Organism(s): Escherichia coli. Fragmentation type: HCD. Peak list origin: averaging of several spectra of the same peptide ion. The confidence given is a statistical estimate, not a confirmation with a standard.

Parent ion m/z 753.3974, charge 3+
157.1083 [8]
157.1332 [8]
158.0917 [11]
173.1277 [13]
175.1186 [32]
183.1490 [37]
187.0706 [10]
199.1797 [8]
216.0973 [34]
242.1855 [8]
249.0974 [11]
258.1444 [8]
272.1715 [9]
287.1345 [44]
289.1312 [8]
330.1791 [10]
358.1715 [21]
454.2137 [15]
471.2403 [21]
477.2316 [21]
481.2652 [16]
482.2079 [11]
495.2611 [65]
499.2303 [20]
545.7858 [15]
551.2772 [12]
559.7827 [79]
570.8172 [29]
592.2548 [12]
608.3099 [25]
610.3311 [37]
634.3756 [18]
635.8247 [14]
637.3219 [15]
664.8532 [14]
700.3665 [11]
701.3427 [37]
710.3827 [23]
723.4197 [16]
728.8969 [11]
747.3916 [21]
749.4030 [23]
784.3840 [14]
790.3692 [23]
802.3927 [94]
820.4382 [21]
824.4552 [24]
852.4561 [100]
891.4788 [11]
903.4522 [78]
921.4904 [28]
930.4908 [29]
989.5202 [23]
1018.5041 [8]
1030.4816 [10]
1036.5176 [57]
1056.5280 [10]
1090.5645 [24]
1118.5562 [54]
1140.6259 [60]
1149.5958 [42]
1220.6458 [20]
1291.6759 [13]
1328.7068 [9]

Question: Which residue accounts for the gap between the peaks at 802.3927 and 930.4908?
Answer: gap=128.0981; residue=lysine (K); residue mass=128.0950

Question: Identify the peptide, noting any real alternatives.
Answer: {"RPIQDLEHEPIKPLDNSEK": "high, 99%"}

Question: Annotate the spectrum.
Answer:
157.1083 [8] unknown
157.1332 [8] unknown
158.0917 [11] unknown
173.1277 [13] unknown
175.1186 [32] b3-H2O++
183.1490 [37] unknown
187.0706 [10] unknown
199.1797 [8] unknown
216.0973 [34] unknown
242.1855 [8] internal-IK
249.0974 [11] unknown
258.1444 [8] y2-H2O
272.1715 [9] unknown
287.1345 [44] unknown
289.1312 [8] unknown
330.1791 [10] unknown
358.1715 [21] unknown
454.2137 [15] unknown
471.2403 [21] unknown
477.2316 [21] y4
481.2652 [16] unknown
482.2079 [11] unknown
495.2611 [65] b8++
499.2303 [20] unknown
545.7858 [15] unknown
551.2772 [12] b9-NH3++
559.7827 [79] b9++
570.8172 [29] y10++
592.2548 [12] y5
608.3099 [25] b10++
610.3311 [37] b5
634.3756 [18] unknown
635.8247 [14] unknown
637.3219 [15] unknown
664.8532 [14] b11++
700.3665 [11] unknown
701.3427 [37] unknown
710.3827 [23] unknown
723.4197 [16] b6
728.8969 [11] b12++
747.3916 [21] p-H2O+++
749.4030 [23] unknown
784.3840 [14] y7-H2O
790.3692 [23] unknown
802.3927 [94] y7
820.4382 [21] unknown
824.4552 [24] a7
852.4561 [100] b7
891.4788 [11] b15++
903.4522 [78] unknown
921.4904 [28] unknown
930.4908 [29] y8
989.5202 [23] b8
1018.5041 [8] unknown
1030.4816 [10] unknown
1036.5176 [57] unknown
1056.5280 [10] b18++
1090.5645 [24] a9
1118.5562 [54] b9
1140.6259 [60] y10
1149.5958 [42] unknown
1220.6458 [20] unknown
1291.6759 [13] unknown
1328.7068 [9] b11

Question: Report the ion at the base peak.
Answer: What appears at m/z 852.4561 is b7, namely the first 7 residues (RPIQDLE), charge 1+.